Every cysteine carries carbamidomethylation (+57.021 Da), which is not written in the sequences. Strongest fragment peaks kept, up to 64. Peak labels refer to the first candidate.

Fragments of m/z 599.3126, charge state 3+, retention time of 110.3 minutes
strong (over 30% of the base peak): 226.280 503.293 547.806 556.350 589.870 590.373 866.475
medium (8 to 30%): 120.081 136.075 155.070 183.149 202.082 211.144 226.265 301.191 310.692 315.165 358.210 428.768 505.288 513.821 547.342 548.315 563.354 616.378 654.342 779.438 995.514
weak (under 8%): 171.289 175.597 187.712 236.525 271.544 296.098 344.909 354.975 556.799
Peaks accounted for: {"y4": 503.293, "y5": 616.378, "y6": 779.438, "y7": 866.475, "y8": 995.514, "b2": 202.082, "b3": 315.165, "b6": 654.342, "int PLF": 358.210, "imm(F)": 120.081, "imm(Y)": 136.075}
Leading candidate: SNLEPLFESYITNLR - confident, 99%
Formula: C81H126N20O26 | Monoisotopic mass: 1794.9152 Da | Precursor mass error: +0.4 ppm | Intensity explained: 29% | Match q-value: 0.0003 | Observed mass: 1794.916 Da | Residues whose order the peaks leave open: S1-N2, E4-L6, T12-R15

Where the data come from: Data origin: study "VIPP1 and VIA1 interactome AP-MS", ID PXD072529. Species in the dataset: Synechocystis sp. PCC 6803 and Chlamydomonas reinhardtii. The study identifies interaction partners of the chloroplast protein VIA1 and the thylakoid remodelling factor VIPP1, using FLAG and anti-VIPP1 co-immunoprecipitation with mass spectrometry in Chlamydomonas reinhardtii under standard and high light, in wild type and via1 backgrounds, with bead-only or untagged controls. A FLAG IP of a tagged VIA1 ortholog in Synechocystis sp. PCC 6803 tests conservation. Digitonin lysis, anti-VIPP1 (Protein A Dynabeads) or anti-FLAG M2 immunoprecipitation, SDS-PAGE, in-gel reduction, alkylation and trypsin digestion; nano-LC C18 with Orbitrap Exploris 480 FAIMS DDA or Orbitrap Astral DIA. The protein sample was treated with trypsin for digestion. For these spectra the fragmentation method was HCD.